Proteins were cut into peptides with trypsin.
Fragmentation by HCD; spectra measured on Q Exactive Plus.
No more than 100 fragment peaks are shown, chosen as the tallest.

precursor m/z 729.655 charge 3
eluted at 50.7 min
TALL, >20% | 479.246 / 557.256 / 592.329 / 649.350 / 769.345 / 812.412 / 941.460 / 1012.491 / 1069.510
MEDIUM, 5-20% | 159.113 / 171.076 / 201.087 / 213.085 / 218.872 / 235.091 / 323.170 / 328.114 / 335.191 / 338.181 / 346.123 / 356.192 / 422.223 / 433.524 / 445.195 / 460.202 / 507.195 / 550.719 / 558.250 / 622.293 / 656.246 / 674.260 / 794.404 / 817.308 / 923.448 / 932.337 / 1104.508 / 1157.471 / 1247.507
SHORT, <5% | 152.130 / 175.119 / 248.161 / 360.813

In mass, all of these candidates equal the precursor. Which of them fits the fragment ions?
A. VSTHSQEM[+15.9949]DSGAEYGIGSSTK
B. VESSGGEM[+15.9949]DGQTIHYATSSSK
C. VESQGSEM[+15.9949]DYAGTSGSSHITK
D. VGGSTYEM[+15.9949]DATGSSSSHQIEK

A, peptide VSTHSQEM[+15.9949]DSGAEYGIGSSTK.

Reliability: 99%
Fragment ions: 248.161 = y2, 335.191 = y3, 422.223 = y4, 479.246 = y5, 592.329 = y6, 649.350 = y7, 812.412 = y8, 941.460 = y9, 1012.491 = y10, 1069.510 = y11, 769.345 = b7, 794.404 = y8-H2O, 923.448 = y9-H2O, 622.293 = b6-H2O, 550.719 = b10-H2O 2+, 159.113 = a2, 201.087 = int. AE